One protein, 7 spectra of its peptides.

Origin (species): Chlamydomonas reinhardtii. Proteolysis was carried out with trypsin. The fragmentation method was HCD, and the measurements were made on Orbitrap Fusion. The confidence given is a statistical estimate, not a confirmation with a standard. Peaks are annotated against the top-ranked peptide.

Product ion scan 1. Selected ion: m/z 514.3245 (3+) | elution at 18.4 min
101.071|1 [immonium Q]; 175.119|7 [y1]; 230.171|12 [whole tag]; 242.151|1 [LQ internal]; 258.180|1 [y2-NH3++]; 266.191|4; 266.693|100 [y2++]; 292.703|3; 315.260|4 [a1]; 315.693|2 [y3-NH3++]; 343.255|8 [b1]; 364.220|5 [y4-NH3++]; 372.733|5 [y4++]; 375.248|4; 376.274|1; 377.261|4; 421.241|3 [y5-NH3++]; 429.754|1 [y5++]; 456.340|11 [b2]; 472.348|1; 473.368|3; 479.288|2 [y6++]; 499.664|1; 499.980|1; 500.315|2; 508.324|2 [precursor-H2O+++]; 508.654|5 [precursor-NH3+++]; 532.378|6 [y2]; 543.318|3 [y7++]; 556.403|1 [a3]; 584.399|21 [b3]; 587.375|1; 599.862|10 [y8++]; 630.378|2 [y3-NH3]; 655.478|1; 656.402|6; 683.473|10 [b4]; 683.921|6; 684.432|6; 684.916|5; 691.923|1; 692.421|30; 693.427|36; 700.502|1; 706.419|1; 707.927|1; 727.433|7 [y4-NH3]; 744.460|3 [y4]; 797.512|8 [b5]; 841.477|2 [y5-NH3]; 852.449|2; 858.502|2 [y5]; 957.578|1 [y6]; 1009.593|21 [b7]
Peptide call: (+229.16)-LLQVNPDK(+229.16)R
How sure: 0.99

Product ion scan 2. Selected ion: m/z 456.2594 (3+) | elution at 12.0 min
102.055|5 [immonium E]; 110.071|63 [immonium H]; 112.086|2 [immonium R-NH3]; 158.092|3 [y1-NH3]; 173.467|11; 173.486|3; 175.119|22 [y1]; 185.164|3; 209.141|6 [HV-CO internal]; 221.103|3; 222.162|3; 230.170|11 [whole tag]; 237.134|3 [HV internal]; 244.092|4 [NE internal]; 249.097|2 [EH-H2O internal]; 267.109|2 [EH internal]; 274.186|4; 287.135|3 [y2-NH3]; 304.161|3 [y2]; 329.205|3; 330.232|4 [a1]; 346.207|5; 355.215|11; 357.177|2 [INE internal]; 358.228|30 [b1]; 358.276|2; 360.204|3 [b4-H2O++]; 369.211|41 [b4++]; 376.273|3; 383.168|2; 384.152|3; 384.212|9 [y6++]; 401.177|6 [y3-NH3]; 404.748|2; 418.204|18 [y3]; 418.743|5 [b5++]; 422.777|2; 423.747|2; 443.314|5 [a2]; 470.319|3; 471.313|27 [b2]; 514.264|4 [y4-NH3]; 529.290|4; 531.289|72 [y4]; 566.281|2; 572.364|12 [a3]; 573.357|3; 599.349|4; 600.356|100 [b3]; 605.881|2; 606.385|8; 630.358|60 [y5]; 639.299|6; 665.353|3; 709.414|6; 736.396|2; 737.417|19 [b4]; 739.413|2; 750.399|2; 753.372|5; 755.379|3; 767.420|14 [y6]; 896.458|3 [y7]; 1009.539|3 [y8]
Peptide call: (+229.16)-QIEHVINER
How sure: 0.99

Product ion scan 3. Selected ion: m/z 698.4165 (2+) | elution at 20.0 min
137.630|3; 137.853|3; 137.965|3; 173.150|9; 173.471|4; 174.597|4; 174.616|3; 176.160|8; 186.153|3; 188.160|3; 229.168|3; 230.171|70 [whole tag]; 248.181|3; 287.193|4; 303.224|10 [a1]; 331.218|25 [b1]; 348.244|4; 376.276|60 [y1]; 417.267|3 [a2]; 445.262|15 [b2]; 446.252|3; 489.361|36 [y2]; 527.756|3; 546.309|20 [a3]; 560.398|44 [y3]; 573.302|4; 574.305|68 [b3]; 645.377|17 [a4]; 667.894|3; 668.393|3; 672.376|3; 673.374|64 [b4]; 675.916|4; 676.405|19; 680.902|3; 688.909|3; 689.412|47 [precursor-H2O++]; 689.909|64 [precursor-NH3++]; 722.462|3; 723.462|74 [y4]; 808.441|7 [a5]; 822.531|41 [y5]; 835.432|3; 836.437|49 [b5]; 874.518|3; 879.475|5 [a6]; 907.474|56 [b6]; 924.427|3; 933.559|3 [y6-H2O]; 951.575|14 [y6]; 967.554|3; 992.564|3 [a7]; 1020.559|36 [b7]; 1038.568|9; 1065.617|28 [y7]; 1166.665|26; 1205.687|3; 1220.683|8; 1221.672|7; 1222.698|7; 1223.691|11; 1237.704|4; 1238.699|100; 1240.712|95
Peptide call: (+229.16)-TNEVYALK(+229.16)
How sure: 0.99

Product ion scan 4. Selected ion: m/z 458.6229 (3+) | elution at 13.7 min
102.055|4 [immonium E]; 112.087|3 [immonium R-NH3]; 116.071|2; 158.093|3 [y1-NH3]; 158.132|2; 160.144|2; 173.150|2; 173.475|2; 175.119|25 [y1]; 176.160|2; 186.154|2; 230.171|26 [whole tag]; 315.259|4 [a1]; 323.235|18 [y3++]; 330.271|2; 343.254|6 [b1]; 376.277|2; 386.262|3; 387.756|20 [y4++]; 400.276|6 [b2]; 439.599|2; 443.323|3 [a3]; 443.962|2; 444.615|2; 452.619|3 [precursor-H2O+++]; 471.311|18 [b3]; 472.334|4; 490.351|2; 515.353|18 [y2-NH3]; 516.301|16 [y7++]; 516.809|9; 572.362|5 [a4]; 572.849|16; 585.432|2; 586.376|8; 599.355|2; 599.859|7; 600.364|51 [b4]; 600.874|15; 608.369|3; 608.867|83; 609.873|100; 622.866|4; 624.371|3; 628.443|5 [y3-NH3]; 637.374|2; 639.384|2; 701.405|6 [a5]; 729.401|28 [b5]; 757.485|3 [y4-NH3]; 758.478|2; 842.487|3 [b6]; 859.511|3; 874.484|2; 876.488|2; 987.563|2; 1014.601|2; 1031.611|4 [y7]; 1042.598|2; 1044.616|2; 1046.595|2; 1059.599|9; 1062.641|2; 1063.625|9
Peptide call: (+229.16)-LGAEEIK(+229.16)R
How sure: 0.99

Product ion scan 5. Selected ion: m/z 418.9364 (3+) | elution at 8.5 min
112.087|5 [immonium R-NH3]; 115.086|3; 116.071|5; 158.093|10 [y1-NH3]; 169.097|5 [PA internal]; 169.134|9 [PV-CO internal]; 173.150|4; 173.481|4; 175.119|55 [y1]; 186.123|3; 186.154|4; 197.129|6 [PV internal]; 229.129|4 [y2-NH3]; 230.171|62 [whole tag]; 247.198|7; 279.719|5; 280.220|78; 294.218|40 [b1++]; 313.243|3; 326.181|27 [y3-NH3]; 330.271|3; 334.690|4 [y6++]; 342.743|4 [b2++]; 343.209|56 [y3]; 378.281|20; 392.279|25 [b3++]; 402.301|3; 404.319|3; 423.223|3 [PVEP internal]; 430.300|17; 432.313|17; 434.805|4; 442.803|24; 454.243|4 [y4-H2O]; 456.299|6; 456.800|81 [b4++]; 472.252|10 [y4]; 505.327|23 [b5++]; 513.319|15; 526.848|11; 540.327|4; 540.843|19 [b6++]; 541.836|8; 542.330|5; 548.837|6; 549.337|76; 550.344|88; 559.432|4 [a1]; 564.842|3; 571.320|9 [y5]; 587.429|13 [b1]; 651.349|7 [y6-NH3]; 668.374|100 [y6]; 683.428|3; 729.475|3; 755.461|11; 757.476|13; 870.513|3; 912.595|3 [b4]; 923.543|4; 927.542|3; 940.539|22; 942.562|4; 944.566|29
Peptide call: (+229.16)-K(+229.16)PVEPAR
How sure: 0.99

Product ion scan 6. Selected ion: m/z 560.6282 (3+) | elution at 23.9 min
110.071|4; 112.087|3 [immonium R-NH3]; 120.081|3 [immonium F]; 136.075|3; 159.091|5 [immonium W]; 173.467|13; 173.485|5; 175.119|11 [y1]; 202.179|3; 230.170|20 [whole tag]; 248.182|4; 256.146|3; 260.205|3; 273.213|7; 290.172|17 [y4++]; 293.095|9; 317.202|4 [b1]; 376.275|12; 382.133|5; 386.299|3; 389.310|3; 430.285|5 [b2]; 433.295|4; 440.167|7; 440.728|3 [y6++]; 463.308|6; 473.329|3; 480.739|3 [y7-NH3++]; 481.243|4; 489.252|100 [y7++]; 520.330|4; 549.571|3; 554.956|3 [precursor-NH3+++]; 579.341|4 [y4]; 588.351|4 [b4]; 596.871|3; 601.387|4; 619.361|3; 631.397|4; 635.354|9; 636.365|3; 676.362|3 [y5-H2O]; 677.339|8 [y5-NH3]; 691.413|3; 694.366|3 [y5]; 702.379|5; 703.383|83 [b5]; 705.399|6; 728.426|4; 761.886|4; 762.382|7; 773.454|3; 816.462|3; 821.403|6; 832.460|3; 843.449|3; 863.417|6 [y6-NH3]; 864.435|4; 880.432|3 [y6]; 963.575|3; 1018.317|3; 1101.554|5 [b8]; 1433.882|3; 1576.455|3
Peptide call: (+229.16)-SLTGDPWDTFRR
How sure: 0.99

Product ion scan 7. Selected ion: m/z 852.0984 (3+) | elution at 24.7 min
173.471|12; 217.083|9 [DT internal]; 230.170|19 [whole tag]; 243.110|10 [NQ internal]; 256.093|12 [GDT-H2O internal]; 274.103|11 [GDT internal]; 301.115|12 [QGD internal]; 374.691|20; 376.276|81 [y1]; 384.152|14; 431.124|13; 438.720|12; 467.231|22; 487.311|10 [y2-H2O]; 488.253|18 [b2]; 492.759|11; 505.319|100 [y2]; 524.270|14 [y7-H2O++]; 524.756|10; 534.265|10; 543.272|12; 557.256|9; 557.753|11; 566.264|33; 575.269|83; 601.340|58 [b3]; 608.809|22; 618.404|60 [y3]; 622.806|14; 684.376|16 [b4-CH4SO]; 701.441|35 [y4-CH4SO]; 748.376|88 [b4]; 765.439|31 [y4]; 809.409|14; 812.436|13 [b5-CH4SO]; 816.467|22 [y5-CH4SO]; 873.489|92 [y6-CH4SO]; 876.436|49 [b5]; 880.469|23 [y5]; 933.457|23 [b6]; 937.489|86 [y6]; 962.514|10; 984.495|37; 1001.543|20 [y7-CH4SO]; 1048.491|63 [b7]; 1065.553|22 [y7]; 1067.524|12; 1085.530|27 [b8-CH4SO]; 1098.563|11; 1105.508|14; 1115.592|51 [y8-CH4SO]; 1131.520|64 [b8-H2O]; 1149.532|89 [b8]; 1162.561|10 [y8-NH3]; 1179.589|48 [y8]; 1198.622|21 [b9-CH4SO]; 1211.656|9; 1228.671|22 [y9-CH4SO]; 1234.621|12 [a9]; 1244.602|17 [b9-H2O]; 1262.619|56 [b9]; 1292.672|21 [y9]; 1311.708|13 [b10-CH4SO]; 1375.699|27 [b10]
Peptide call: (+229.16)-EELM(+15.99)QGDTILNQGDM(+15.99)LEK(+229.16)
How sure: 0.99

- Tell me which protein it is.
  cGMP-dependent protein kinase (CPKG1, Q695H0).

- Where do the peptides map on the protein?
  KPVEPAR (32-38), EELMQGDTILNQGDMLEK (447-464), TNEVYALK (725-732), QIEHVINER (744-752), SLTGDPWDTFRR (902-913), LLQVNPDKR (936-944), LGAEEIKR (951-958).

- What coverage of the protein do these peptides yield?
  71 of 1027 residues, which is 7%.